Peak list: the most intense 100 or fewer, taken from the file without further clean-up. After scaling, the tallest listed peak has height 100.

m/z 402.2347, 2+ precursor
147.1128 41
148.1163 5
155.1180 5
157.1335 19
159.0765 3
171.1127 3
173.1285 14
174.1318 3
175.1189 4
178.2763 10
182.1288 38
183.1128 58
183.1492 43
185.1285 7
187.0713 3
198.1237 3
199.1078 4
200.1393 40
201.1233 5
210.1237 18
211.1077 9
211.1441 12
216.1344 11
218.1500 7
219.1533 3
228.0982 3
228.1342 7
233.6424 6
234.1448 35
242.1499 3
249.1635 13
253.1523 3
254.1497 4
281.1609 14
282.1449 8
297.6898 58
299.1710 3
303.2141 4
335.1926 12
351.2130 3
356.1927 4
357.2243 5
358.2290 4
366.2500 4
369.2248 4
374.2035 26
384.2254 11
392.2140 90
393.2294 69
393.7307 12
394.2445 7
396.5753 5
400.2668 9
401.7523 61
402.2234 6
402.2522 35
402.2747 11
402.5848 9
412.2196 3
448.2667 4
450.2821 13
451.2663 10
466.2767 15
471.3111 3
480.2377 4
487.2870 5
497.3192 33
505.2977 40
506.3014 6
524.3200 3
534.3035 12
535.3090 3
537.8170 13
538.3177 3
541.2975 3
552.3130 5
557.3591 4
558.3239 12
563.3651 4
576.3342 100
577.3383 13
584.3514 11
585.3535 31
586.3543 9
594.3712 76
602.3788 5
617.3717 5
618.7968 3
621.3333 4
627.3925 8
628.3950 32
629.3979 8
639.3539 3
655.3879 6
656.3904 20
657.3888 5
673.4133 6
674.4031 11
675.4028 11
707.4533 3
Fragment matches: y1 +K (147.11), y2 +S (234.14), y3 +T (335.19), y4 +G (392.21), y5 +L (505.30), y5 2+ (253.15), y6 +A (576.33), b2 +QV (228.13), b3 +A (299.17), y2-H2O (216.13), y4-H2O (374.20), y5-H2O (487.29), y6-H2O (558.32), b2-H2O (210.12), b2-NH3 (211.11), b3-H2O (281.16), b3-NH3 (282.14), b4-H2O (394.24), b5-H2O (451.27), b6-H2O (552.31), a2 (200.14), parent-H2O 2+ (393.23), int(AL-CO) (157.13), int(GT) (159.08), int(VA) (171.11), int(AL) (185.13), int(ALG) (242.15), y1 13C (148.12), parent-H2O 2+ 13C (393.73), y5 13C (506.30), y6 13C (577.34)
Candidate: QVALGTSK
How sure: 99%
Could also be: none
Molecular formula: C34H62N10O12 | Theoretical neutral mass: 802.4549 Da | Error: -0.0 ppm | Cleavages seen: 6 of 7 | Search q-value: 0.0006 | Neutral mass: 802.455 Da | Order not shown by the fragments: Q1-V2

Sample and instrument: Species in the dataset: Homo sapiens and Mus musculus. PAC digest on HILIC beads (KingFisher) with trypsin; nanoLC on 25 cm Aurora C18 column, 70 min gradient; Orbitrap Fusion Lumos, DIA mode (45 windows). The digest was prepared with trypsin. Setup: Orbitrap Fusion Lumos, HCD.